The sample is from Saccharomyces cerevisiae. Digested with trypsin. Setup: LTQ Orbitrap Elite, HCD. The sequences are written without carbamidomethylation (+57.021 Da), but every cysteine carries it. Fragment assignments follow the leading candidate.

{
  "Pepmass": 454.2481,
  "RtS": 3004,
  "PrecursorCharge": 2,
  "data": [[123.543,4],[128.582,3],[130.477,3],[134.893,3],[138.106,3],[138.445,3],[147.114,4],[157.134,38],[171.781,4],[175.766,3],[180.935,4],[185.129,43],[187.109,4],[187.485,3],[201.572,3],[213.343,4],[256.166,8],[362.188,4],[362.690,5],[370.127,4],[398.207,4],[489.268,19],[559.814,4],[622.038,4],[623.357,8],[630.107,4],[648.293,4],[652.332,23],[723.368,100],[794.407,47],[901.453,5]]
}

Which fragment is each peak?
147.11 is y1 +K | 489.27 is y3 +NK[+100.0160] | 652.33 is y4 +Y | 723.37 is y5 +A | 362.19 is y5^2 | 794.41 is y6 +A | 185.13 is b2 +LA | 256.17 is b3 +A | 157.13 is a2

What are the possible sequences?
  LAAYNK[+100.0160]K, probable

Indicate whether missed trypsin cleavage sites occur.
No, none.

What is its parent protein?
Histone H2B.2 (HTB2, P02294), residues 84 to 90 (other genes whose proteins hold it: 1).